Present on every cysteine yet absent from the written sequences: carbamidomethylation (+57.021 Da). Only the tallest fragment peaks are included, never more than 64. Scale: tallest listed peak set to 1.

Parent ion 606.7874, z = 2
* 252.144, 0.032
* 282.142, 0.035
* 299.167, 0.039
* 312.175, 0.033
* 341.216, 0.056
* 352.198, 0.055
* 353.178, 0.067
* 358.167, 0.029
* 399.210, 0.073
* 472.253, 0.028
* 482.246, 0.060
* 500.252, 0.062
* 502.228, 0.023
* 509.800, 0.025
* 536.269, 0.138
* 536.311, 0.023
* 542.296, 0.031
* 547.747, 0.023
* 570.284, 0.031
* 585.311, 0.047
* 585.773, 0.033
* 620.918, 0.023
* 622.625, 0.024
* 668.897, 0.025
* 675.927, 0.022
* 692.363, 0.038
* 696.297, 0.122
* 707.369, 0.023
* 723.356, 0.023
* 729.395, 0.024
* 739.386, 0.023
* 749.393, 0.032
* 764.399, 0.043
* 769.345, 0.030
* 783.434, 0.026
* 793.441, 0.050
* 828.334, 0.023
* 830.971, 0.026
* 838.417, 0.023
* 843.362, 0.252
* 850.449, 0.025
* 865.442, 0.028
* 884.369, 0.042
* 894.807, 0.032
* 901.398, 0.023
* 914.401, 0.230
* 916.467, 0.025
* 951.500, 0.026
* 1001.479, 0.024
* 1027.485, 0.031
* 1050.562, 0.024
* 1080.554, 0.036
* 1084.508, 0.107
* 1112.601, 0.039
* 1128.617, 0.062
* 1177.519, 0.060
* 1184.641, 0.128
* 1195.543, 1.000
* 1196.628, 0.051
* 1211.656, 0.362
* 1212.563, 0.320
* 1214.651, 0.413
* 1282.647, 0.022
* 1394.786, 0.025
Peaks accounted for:
282.142,b3-NH3
299.167,b3
312.175,y2
352.198,b4-H2O
353.178,b4-NH3
399.210,y3
500.252,b5-NH3
536.269,y4
696.297,y5
843.362,y6
884.369,b8-NH3
901.398,b8
914.401,y7
1027.485,y8
1084.508,y9
1212.563,prec
Candidate sequences:
1) QGLAFCHSHR (secure, 99%)
Mods: only the fixed ones; Theoretical neutral mass: 1211.5618 Da; Bonds covered: 8 of 9; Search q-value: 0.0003; Taxon: Mus musculus; Measured neutral mass: 1211.560 Da; Cleavage: one end was not made by the enzyme

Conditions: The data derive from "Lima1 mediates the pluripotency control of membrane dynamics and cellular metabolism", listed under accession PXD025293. Sample origin: Mus musculus. Sample details: treatment: proximity-dependent biotinylation of Lima1 interactors; extract: anti-biotin antibody enrichment of biotinylated peptides. The proteins underwent trypsin digestion. The spectra were recorded on timsTOF Pro. These are deconvoluted peaks, so an ion of higher charge, the precursor included, can appear at its 1+ m/z.